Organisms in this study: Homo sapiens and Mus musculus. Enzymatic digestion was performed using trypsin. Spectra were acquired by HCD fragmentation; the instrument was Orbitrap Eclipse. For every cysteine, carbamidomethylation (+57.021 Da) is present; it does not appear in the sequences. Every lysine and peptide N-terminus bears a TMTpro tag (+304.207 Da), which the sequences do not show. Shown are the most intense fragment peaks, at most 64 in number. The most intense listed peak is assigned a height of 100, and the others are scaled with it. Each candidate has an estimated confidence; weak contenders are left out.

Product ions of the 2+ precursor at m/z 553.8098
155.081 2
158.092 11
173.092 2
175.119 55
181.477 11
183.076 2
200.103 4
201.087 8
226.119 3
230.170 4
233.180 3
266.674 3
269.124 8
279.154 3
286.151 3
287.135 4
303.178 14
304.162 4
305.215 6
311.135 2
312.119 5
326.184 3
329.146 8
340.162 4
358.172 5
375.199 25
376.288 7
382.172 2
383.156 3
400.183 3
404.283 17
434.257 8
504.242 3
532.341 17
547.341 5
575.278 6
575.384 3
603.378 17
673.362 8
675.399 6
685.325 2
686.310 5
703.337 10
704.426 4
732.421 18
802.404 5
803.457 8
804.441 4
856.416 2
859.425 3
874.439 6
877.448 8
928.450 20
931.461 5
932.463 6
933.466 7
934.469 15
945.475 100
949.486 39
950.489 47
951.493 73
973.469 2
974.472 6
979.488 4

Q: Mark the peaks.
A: y1-NH3 (158.092), y1 (175.119), y2-H2O (286.151), y2-NH3 (287.135), y2 (304.162), whole tag (305.215), int. QAE-H2O (311.135), int. QAE (329.146), y3-NH3 (358.172), y3 (375.199), a1 (376.288), int. QAEA (400.183), b1 (404.283), y4 (504.242), b2 (532.341), y5 (575.278), a3 (575.384), b3 (603.378), y6-H2O (685.325), y6-NH3 (686.310), y6 (703.337), a4 (704.426), b4 (732.421), b5 (803.457)

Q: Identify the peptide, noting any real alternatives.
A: VQAEAER
Confidence: firm
Runners-up: none in contention

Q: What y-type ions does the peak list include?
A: y1, y2, y3, y4, y5 and y6.

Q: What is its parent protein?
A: Beclin-1 (BECN1, Q14457, Homo sapiens), residues 215 to 221; number of other genes with the same peptide: 1.